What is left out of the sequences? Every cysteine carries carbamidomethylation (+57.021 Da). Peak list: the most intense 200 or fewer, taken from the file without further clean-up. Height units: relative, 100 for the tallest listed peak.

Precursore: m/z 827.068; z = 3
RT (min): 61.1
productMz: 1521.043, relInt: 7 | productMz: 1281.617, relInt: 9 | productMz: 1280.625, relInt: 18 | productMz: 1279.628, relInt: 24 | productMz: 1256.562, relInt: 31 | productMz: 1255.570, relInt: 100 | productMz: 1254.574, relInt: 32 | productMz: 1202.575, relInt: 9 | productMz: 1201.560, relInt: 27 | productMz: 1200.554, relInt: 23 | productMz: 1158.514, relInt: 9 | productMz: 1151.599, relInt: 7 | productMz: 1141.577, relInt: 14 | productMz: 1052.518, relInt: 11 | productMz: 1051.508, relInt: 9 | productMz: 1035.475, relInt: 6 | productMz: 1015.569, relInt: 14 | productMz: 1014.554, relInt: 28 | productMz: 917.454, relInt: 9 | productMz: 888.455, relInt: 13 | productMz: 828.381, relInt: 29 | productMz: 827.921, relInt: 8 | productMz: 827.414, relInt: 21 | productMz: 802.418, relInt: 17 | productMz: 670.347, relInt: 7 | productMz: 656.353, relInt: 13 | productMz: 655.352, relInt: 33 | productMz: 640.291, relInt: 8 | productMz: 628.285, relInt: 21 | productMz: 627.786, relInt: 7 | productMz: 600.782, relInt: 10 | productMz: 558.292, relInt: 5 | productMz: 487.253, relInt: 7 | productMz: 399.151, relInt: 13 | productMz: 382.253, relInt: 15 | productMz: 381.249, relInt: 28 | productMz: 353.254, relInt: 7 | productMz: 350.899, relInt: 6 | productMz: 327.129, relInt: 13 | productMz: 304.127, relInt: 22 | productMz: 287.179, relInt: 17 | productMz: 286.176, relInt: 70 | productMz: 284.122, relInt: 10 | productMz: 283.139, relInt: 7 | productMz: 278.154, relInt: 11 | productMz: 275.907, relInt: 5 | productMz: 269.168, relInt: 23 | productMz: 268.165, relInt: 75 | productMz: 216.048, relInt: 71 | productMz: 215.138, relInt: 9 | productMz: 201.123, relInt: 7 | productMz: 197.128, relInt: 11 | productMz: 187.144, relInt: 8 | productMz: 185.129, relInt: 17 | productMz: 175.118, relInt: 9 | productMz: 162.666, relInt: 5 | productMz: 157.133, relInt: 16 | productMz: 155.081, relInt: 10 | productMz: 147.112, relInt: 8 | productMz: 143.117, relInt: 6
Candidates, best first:
1) LVRDFQEYVEPGEDFPASPQR: high, 90%
PTMs: none
Elemental formula: C111H163N29O36
Calculated monoisotopic mass: 2478.1816 Da
Explained intensity: 22%
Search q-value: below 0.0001
Taxon: Bos taurus
Residues the ladder does not order: L1-E7, V9-E10, P11-E13, S18-Q20
Peak annotations:
mz,ion
175.118,y1
487.253,y4
558.292,y5
600.782,y11^2
655.352,y6
656.353,y6+i
802.418,y7
888.455,b7
917.454,y8
1051.508,b8
1052.518,b8+i
1200.554,y11
1201.560,y11+i
1279.628,b10
1280.625,b10+i
1281.617,b10+2i

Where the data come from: The sample was prepared from Bos taurus. Recorded for this sample: material: anterior pituitary; time: 21 weeks of age. Proteolysis: trypsin. The peptide ions were fragmented by HCD; the mass spectrometer was Q Exactive HF.